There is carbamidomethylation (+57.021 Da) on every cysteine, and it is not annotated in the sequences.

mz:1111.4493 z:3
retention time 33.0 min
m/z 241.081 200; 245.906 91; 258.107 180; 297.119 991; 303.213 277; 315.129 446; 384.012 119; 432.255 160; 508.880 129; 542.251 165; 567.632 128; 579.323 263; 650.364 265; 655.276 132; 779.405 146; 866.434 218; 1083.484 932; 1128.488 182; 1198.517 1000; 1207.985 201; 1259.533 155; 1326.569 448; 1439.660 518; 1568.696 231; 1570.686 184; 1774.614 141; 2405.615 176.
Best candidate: EGQEENETCSGGNENQELQDGCSEAFEKR with an M+1 precursor
Est. probability: 90%
PTMs: only the fixed ones
Formula: C129H199N41O59S2
Protein match: Elongation factor-like GTPase 1 (EFL1, Q7Z2Z2)
Protein positions: 913-941
Precursor neutral mass: 3331.326 Da (M+1 peak)
Order not fixed by the main ion series: E1-Q3, E4-Q16, G21-C22, K28-R29
Peaks accounted for:
m/z 241.081 200 ?; 245.906 91 ?; 258.107 180 internal-QE; 297.119 991 b3-18; 303.213 277 y2; 315.129 446 b3; 384.012 119 ?; 432.255 160 y3; 508.880 129 ?; 542.251 165 y9^2; 567.632 128 ?; 579.323 263 y4; 650.364 265 y5; 655.276 132 y11-17^2; 779.405 146 y6; 866.434 218 y7; 1083.484 932 y9; 1128.488 182 ?; 1198.517 1000 y10; 1207.985 201 ?; 1259.533 155 ?; 1326.569 448 y11; 1439.660 518 y12; 1568.696 231 y13; 1570.686 184 ?; 1774.614 141 ?; 2405.615 176 ?.

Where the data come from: Sample from Homo sapiens. Sample conditions: clinical group: rheumatoid arthritis; material: CD4+ T cells; treatment: tocilizumab; time: 4 months; method: LC-MS/MS Q Exactive. Proteins were digested with trypsin. Fragment ions were generated by HCD.